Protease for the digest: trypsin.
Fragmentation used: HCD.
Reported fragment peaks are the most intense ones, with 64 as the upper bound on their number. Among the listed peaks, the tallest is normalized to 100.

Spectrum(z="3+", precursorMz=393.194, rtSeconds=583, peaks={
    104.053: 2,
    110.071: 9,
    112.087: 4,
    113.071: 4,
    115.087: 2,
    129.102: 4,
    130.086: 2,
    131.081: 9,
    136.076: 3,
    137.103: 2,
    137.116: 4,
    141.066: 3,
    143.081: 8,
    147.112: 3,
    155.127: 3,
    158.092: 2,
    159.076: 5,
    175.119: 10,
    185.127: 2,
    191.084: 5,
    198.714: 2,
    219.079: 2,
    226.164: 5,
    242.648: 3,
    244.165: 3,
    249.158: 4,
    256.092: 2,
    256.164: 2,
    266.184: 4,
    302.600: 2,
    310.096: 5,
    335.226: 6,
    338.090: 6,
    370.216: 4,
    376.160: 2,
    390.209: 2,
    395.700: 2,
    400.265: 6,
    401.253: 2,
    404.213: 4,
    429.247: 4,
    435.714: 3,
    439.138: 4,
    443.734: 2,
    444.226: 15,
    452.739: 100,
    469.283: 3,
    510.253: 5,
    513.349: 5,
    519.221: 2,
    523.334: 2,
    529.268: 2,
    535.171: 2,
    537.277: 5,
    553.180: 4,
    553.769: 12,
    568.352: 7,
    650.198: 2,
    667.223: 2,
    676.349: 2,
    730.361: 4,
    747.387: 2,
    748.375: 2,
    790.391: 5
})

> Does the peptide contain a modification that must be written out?
No, none to report.

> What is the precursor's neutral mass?
By the relation M = (m/z − 1.00728) × 3, M is 1176.560 Da.

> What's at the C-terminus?
It is arginine (R).

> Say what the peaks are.
112.087	Imm-R-NH3
131.081	a2
141.066	b2-H2O
158.092	y1-NH3
159.076	b2
175.119	y1
256.092	b3-H2O
390.209	y3
395.700	y6-NH3^2+
404.213	y6^2+
443.734	y7-H2O^2+
444.226	y7-NH3^2+
452.739	y7^2+
510.253	y8^2+
537.277	y4
553.769	y9^2+
676.349	y5-NH3
730.361	PNRFTN internal
790.391	y6-NH3

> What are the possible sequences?
ASDPNRFTNR (prob. 99%)

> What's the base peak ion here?
m/z 452.739 is assigned as y7^2+, that is, the last 7 residues (PNRFTNR), charge 2+.

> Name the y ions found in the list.
y1, y3, y4, y6, y7, y8 and y9.

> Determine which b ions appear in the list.
b2.

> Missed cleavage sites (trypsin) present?
1 skipped, after R6.